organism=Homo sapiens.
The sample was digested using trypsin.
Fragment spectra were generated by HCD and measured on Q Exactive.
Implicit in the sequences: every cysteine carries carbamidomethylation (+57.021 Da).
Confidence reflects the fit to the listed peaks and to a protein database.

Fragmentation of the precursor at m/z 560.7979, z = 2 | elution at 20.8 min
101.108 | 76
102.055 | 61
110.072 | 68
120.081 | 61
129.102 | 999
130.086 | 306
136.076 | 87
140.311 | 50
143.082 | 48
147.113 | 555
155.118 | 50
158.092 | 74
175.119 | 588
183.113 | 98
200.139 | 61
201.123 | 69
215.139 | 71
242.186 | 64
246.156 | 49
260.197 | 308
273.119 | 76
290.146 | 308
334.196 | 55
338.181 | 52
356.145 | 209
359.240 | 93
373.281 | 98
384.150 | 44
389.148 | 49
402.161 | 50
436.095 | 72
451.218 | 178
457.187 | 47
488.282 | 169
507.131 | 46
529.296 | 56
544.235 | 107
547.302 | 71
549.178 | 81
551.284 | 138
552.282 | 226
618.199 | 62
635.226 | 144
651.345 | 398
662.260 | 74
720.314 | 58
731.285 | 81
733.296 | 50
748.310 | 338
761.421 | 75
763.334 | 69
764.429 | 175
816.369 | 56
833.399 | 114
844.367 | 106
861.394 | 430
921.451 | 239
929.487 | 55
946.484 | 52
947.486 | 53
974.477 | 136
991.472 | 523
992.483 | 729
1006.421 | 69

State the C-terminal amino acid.
Lysine, K.

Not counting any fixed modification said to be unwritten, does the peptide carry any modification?
Yes, it carries deamidation on N4.

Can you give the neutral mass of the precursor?
1119.581 Da. Working: subtract the proton mass 1.00728 from the m/z, then multiply by 2.

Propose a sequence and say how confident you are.
KACN(+0.98)CLLLK (confidence 99%)

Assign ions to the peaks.
129.10 → y(1)-H2O
992.48 → y(8)
147.11 → y(1)
861.39 → b(7)
748.31 → b(6)
260.20 → y(2)
130.09 → y(1)-NH3
921.45 → y(7)
552.28 → precursor-NH3++
635.23 → b(5)
974.48 → b(8)
833.40 → a(7)
844.37 → b(7)-NH3
373.28 → y(3)
183.11 → b(2)-NH3
731.29 → b(6)-NH3
549.18 → int. CN(+0.98)CL
101.11 → a(1)
761.42 → y(6)
436.10 → int. CN(+0.98)C
242.19 → y(2)-H2O
618.20 → b(5)-NH3
200.14 → b(2)
720.31 → a(6)
947.49 → a(8) iso1
946.48 → a(8)
389.15 → int. N(+0.98)CL
457.19 → b(4)-H2O
507.13 → int. ACN(+0.98)C